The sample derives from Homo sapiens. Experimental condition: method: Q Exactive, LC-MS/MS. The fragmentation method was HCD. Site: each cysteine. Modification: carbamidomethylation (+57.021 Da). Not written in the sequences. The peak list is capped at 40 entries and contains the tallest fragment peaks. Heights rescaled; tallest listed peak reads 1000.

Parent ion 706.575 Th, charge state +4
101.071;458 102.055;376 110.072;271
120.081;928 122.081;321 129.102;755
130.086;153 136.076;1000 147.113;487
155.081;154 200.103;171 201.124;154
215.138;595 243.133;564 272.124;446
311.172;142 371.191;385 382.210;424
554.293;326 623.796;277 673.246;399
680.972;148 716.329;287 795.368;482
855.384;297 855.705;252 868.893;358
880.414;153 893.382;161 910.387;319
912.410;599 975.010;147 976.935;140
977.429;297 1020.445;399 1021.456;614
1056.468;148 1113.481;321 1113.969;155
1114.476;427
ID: LEQAGVDASESFEDVGHSSDAREM[Oxidation]LK
P(correct): 90%
Also possible: n/a
Modifications: oxidation on M24
Explained intensity: 62%
Order not shown by the fragments: L1-E2, A4-V6, D7-A8, E13-V15, G16-D20, A21-L25
Peak assignments: 147.11 y(1) | 382.21 y(6)(2+) | 623.80 y(11)(2+) | 795.37 y(14)(2+) | 868.89 y(15)(2+) | 912.41 y(16)(2+) | 976.94 y(17)(2+) | 1020.45 y(18)(2+) | 1113.48 y(20)(2+) | 243.13 b(2) | 371.19 b(3) | 129.10 y(1)-18 | 130.09 y(1)-17 | 880.41 y(16)-64(2+) | 215.14 a(2) | 200.10 internal-QA | 272.12 internal-GVD | 101.07 imm(Q) | 102.06 imm(E) | 110.07 imm(H) | 120.08 imm(F) | 977.43 y(17)(2+) 13C